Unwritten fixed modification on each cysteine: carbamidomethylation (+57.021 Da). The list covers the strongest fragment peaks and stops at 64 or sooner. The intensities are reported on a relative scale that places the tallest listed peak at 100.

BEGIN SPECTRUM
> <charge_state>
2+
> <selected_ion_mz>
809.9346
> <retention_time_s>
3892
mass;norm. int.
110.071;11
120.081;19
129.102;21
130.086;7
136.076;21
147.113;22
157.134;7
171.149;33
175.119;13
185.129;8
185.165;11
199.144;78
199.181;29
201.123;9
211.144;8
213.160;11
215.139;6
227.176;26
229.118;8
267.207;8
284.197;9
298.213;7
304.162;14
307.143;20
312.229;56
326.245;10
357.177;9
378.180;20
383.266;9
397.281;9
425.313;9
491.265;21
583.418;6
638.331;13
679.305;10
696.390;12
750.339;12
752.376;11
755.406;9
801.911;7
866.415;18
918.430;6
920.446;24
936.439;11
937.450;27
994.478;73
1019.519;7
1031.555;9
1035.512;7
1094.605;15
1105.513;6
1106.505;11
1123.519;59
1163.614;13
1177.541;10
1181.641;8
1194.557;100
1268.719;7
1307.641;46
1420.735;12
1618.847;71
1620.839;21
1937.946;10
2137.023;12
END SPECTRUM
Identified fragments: y1 +K (147.113); y2 +C (307.143); y3 +A (378.180); y4 +L (491.265); y5 +F (638.331); y6 +N (752.376); y7 +N (866.415); y8 +A (937.450); y9 +G (994.478); y10 +E (1123.519); y11 +A (1194.557); y12 +L (1307.641); y13 +I (1420.735); b2 +VV (199.144); b3 +I (312.229); b4 +L (425.313); y1-H2O (129.102); y1-NH3 (130.086); y10-H2O (1105.513); y11-NH3 (1177.541); a2 (171.149); int LA-CO (157.134); int LA (185.129); int VI-CO (185.165); int IL-CO (199.181); int VI (213.160); int IL (227.176); int ILA (298.213); int VIL (326.245); int VILA (397.281); imm(F) (120.081)
Peptide call: VVILAEGANNFLACK - 99%
Modified residues: only the fixed ones
Elemental formula: C72H119N19O21S
Error: -0.1 ppm
Backbone bonds with an ion: 13 of 14
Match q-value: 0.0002
Neutral mass: 1617.855 Da

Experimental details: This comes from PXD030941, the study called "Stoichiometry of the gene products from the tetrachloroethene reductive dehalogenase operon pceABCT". Cleavage enzyme: trypsin. Run on Orbitrap Exploris 480.